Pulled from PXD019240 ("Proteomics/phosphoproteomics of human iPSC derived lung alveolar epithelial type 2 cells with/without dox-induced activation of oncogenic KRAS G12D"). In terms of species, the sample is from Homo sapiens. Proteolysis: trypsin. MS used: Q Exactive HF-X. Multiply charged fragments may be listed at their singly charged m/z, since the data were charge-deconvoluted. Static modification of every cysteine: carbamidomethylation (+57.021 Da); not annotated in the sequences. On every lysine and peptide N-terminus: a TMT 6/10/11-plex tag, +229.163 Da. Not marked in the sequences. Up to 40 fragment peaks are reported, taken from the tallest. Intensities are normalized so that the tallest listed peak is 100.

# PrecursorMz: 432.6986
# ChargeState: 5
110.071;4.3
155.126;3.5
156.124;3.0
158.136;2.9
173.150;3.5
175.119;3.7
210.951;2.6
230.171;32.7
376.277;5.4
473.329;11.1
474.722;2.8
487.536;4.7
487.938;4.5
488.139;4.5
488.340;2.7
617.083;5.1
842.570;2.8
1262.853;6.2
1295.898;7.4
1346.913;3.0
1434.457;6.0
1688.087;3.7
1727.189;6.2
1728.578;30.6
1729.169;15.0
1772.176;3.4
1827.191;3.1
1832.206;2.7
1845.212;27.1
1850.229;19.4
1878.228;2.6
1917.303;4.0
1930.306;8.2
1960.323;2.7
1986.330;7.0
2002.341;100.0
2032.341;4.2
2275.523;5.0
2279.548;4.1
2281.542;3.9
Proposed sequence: VKKAGGTKPK
How sure: 60%
Alternative assignments: none of these (40%)
Neutral mass: 2158.457 Da
Ions assigned: cleaved tag (230.17); y2 (473.33); y1 (376.28)